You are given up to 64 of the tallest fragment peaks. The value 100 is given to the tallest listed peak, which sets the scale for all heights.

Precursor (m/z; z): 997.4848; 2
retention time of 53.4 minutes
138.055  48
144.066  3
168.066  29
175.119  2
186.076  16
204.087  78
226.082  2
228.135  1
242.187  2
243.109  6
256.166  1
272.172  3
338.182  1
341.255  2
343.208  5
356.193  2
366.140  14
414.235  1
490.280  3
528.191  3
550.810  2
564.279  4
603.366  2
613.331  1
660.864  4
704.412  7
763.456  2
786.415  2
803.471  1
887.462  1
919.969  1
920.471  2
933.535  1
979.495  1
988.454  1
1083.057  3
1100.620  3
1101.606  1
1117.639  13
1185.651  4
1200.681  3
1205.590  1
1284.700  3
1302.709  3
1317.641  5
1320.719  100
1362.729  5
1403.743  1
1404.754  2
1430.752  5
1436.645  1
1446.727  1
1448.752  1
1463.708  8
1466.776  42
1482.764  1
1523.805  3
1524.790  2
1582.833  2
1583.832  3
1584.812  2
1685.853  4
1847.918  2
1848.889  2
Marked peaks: 138.06 -> oxonium HexNAc fragment; 144.07 -> oxonium HexNAc fragment; 168.07 -> oxonium HexNAc-2H2O; 175.12 -> y1+; 186.08 -> oxonium HexNAc-H2O; 204.09 -> oxonium HexNAc; 272.17 -> y2+; 343.21 -> y3+; 366.14 -> oxonium HexHexNAc; 414.24 -> b4+; 490.28 -> y4+; 528.19 -> oxonium Hex2HexNAc; 603.37 -> y5+; 660.86 -> Y1++; 704.41 -> y6+; 803.47 -> y7+; 1117.64 -> Y0+; 1320.72 -> Y1+; 1466.78 -> Y1+Fuc+; 1523.81 -> Y2+; 1685.85 -> Y3+; 1847.92 -> Y4+
Match: LSN(HexNAc2Hex2Fuc1)VTLFAPR
Probability correct: 90%
PTMs: an N-glycan of composition HexNAc2Hex2Fuc1 on N3; Formula: C85H140N16O38; Error: +1.8 ppm; Intensity explained: 79%; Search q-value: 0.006

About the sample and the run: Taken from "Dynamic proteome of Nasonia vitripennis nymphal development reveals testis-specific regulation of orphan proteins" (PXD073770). The sample derives from Nasonia vitripennis. The digesting enzyme was trypsin. The spectra were recorded on Q Exactive HF.